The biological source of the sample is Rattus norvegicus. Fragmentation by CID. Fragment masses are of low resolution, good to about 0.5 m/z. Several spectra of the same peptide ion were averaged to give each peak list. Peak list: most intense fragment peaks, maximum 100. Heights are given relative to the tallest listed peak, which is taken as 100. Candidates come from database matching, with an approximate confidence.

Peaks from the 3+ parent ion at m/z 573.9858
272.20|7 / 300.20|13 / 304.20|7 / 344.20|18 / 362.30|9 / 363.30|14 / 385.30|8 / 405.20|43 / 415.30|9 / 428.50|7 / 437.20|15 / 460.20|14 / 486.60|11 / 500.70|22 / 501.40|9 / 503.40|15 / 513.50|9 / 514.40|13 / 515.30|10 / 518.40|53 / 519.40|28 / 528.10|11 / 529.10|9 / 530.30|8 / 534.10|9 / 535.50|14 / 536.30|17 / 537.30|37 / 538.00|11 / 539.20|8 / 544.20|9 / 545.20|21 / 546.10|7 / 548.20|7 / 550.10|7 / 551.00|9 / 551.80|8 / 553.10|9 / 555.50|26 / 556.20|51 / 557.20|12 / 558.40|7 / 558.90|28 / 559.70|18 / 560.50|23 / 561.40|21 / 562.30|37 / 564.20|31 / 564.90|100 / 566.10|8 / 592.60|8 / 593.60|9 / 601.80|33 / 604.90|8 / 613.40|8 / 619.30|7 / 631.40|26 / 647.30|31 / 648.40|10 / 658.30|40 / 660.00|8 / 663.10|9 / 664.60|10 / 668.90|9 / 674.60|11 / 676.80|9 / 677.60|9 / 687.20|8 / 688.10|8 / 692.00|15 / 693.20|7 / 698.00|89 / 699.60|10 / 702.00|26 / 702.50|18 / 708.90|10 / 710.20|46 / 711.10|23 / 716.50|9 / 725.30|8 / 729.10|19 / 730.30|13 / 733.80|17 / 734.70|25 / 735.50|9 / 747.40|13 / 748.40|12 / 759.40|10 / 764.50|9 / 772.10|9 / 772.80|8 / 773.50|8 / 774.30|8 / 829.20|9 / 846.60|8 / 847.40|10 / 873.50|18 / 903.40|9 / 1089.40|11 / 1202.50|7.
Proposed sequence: LWAYLTVNQLLTER (confidence 99%)
Modified residues: none
Formula: C80H126N20O22
Calculated mass: 1718.9356 Da
Bonds covered: 9 of 13
Stretches of unproven order: L1-W2, A3-L5, T6-V7
Annotation: 272.20 (a2), 300.20 (b2), 304.20 (y2), 405.20 (y3), 437.20 (y7++), 518.40 (y4), 537.30 (y9++), 545.20 (b9++), 601.80 (b10++), 613.40 (y5-H2O), 619.30 (a5), 631.40 (y5), 647.30 (b5), 648.40 (b5 M+1), 658.30 (b11++), 708.90 (b12++), 759.40 (y6), 773.50 (b13++), 847.40 (b7), 873.50 (y7), 1202.50 (b10)